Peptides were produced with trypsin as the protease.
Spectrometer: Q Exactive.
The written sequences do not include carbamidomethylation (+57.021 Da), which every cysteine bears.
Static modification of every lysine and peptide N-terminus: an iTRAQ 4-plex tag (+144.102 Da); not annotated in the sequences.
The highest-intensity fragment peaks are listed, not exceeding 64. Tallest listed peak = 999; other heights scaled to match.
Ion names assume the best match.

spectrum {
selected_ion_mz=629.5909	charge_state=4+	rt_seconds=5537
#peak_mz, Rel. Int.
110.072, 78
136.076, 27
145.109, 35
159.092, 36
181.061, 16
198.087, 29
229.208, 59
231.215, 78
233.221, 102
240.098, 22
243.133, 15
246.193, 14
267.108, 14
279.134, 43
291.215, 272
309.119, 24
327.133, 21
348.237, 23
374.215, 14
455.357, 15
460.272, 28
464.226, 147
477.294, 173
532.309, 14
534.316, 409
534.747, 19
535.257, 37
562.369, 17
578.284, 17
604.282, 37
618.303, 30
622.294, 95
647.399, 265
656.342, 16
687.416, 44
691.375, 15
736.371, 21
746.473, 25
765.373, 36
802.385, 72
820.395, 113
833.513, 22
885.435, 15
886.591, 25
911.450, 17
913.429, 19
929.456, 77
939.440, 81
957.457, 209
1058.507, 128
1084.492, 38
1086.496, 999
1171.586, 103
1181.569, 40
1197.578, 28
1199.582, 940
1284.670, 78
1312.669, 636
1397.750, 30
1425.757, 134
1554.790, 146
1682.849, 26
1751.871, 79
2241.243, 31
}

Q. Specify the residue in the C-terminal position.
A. Lysine [K].

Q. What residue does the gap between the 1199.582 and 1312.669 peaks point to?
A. The gap amounts to 113.087; the matching residue is leucine or isoleucine (L/I) at residue mass 113.084.

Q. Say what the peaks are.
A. 291.215 y1 +K, 477.294 y2 +W, 534.316 y3 +G, 647.399 y4 +L, 746.473 y5 +V, 464.226 b3 +GFD, 622.294 b5 +AS, 820.395 b7 +PT, 957.457 b8 +H, 1086.496 b9 +E, 1199.582 b10 +L, 1312.669 b11 +L, 1425.757 b12 +I, 1554.790 b13 +E, 1682.849 b14 +Q, 460.272 y2-NH3, 604.282 b5-H2O, 802.385 b7-H2O, 939.440 b8-H2O, 534.747 b9-H2O++, 1181.569 b10-H2O, 1751.871 b15-H2O, 929.456 a8, 1058.507 a9, 1171.586 a10, 1284.670 a11, 1397.750 a12, 243.133 int(EL), 267.108 int(HE), 691.375 int(PTHELL), 110.072 imm H, 159.092 imm W, 145.109 whole tag

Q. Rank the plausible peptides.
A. GFDASPTHELLIEQSVLGWK
ID confidence: confident

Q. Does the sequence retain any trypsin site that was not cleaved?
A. The peptide contains none.

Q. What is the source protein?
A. Carbamoyl phosphate synthase large chain (carB, Q59599), residues 195 to 214; it is shared, with other genes numbering 1.